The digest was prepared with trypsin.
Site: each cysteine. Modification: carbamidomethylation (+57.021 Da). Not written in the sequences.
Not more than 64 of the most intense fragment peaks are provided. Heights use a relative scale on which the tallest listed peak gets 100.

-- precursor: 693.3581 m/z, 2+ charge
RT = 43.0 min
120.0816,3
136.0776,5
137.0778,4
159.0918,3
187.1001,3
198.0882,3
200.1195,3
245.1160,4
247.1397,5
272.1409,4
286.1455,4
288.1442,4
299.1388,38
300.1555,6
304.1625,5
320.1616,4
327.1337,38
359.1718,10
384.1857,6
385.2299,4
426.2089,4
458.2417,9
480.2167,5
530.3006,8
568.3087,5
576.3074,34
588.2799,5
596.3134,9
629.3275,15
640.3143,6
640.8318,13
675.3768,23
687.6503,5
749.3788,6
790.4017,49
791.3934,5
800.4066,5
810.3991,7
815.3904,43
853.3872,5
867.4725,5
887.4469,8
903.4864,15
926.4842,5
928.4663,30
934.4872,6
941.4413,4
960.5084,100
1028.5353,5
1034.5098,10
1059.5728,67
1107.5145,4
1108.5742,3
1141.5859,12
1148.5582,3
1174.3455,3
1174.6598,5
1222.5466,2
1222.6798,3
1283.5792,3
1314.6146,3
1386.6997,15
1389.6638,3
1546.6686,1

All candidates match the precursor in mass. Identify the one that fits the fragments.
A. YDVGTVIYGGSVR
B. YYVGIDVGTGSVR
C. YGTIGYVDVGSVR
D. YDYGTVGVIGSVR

B; YYVGIDVGTGSVR.

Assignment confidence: secure, 99%
Explained peaks:
ion	m/z
imm. Y	136.0776
a2	299.1388
int YVG	320.1616
b2	327.1337
a5	568.3087
y6	576.3074
b5	596.3134
y7	675.3768
y8	790.4017
b7	810.3991
y9	903.4864
y10	960.5084
y11	1059.5728